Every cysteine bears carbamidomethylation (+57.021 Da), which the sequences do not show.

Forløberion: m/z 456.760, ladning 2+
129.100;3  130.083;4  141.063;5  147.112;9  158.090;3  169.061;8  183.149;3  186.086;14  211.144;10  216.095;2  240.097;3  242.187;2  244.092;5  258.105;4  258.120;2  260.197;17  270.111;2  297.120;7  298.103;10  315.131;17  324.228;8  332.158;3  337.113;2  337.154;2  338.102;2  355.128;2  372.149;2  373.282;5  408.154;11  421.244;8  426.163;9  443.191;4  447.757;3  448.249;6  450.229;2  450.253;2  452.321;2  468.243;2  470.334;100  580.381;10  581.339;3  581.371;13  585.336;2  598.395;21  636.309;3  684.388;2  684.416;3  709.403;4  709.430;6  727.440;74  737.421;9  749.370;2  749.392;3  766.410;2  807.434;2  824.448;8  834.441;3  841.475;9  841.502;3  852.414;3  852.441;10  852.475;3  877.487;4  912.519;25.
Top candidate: ANEQPLLK
P(correct): 99%
Mods: none; Explained intensity: 79%; Cleavages seen: 7 of 7; Order taken from the database: none
Fragment annotation:
147.11	y1
158.09	a2
169.06	b2-NH3
183.15	internal PL-CO
186.09	b2
211.14	internal PL
242.19	y2-H2O
244.09	internal NE
260.20	y2
297.12	b3-H2O
298.10	b3-NH3
315.13	b3
324.23	internal PLL
372.15	internal NEQ
373.28	y3
421.24	y7++
426.16	b4-NH3
443.19	b4
447.76	p-H2O++
448.25	p-NH3++
452.32	y4-H2O
468.24	internal EQPL
470.33	y4
581.37	y5-NH3
598.40	y5
636.31	b6-NH3
709.43	y6-H2O
727.44	y6
749.39	b7-NH3
766.41	b7
824.45	y7-NH3
841.48	y7
912.52	p

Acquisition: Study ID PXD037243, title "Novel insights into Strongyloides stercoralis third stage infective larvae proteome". The sample was obtained from Strongyloides stercoralis. Sample conditions: material: infective third-stage larvae (iL3); time: 3 days agar plate culture; extract: RapiGest SF in TEAB lysate, tryptic digest. The proteins underwent trypsin digestion. Mass spectrometer: TripleTOF 5600.